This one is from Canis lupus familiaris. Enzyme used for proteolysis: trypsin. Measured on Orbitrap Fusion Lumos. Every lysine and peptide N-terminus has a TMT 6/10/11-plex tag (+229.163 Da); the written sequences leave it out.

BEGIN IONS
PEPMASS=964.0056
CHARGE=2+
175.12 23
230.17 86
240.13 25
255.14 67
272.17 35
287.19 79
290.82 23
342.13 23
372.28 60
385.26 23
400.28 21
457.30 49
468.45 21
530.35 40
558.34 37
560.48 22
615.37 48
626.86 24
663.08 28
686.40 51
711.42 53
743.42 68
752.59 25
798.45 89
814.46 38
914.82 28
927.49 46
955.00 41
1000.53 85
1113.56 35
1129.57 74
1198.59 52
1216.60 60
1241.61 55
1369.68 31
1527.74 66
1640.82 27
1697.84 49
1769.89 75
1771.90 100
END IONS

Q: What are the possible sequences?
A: GLGTGAGAGEESPAASLPR, probability 99%

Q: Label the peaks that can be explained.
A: 175.12 y1, 230.17 whole tag, 240.13 internal-PAA, 255.14 y2-17, 272.17 y2, 287.19 b1, 372.28 a2, 385.26 y3, 400.28 b2, 457.30 b3, 530.35 a4, 558.34 b4, 615.37 b5, 686.40 b6, 711.42 y7, 743.42 b7, 798.45 y8, 814.46 b8, 927.49 y9, 955.00 p-18^2, 1000.53 b10, 1113.56 y11, 1129.57 b11, 1198.59 b12-18, 1216.60 b12, 1241.61 y13, 1369.68 y15, 1527.74 y17, 1640.82 y18